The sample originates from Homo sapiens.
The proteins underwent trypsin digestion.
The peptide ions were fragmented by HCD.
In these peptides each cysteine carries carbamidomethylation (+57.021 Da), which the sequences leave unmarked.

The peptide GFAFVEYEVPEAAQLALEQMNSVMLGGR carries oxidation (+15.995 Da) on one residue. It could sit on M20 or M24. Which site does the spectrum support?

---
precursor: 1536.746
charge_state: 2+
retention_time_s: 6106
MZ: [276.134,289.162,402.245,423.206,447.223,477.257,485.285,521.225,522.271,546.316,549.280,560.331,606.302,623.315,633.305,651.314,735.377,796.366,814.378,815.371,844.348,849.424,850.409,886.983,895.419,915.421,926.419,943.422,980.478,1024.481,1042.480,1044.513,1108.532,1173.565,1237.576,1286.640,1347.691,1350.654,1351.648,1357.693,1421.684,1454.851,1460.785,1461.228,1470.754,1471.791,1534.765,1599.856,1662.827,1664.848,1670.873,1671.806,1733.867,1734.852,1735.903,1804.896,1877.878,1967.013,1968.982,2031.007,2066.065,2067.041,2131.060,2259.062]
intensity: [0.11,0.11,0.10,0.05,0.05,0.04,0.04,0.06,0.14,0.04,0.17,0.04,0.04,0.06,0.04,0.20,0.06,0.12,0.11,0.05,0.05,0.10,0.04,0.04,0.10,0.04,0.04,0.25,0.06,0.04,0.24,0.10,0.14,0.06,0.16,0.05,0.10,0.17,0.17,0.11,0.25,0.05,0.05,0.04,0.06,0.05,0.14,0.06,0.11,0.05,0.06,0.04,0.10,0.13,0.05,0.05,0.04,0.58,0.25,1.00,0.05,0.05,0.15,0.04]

The modification lies on M24, hence GFAFVEYEVPEAAQLALEQMNSVM[+15.9949]LGGR. M24, not M20, is consistent with y5 at 549.280, y7 at 735.377 and y8 at 849.424.

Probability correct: 0.99
Fragment assignments:
- 289.162: y3
- 402.245: y4
- 549.280: y5
- 735.377: y7
- 849.424: y8
- 980.478: y9
- 1108.532: y10
- 1237.576: y11
- 1350.654: y12
- 1421.684: y13
- 1534.765: y14
- 1662.827: y15
- 1733.867: y16
- 1804.896: y17
- 2031.007: y19
- 276.134: b3
- 423.206: b4
- 522.271: b5
- 651.314: b6
- 814.378: b7
- 943.422: b8
- 1042.480: b9
- 485.285: y5-CH4SO
- 1173.565: y11-CH4SO
- 1357.693: y13-CH4SO
- 1967.013: y19-CH4SO
- 2066.065: y20-CH4SO
- 633.305: b6-H2O
- 796.366: b7-H2O
- 1024.481: b9-H2O
- 623.315: a6
- 915.421: a8
- 447.223: internal AFVE
- 521.225: internal VEYE
- 1351.648: y12 iso1